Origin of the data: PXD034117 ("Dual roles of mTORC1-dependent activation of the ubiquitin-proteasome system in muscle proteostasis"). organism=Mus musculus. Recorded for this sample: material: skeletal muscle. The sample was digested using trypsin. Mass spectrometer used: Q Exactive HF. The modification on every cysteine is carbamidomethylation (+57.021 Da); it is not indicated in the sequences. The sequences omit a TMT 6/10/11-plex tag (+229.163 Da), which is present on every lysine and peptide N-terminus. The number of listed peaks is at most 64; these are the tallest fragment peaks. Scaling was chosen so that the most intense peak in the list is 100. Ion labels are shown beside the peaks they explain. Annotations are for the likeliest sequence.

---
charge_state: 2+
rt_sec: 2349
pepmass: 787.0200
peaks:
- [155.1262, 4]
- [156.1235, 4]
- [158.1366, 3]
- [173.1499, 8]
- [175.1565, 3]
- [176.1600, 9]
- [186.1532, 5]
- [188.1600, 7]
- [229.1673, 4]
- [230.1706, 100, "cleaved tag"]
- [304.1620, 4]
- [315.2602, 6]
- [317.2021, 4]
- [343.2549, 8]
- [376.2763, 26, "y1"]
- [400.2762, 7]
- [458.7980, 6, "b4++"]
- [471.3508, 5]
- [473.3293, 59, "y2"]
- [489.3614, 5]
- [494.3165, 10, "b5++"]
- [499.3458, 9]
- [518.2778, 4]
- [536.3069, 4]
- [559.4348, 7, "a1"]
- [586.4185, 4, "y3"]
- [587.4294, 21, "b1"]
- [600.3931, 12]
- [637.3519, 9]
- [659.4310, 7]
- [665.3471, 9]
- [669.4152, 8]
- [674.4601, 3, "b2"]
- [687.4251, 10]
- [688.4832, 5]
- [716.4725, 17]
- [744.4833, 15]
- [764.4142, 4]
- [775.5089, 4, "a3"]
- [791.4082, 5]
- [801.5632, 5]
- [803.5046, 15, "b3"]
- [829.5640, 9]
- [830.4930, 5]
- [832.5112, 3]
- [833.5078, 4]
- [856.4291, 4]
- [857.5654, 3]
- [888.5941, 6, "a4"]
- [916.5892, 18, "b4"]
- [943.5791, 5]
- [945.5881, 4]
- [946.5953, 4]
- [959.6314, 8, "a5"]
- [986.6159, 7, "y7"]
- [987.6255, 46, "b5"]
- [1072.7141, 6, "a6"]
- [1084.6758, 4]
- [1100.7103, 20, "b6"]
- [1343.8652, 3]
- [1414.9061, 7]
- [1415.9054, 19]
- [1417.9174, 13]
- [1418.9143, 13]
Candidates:
  KSELAIPK: firm
PTMs: only the fixed ones
Elemental formula: C64[13C]12H132N13[15N]3O18
Error: +2.2 ppm
Bond coverage: 7 of 7
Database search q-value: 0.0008
Protein: Junctophilin-1 (Jph1, Q9ET80)
Protein positions: 610-617
Taxon: Mus musculus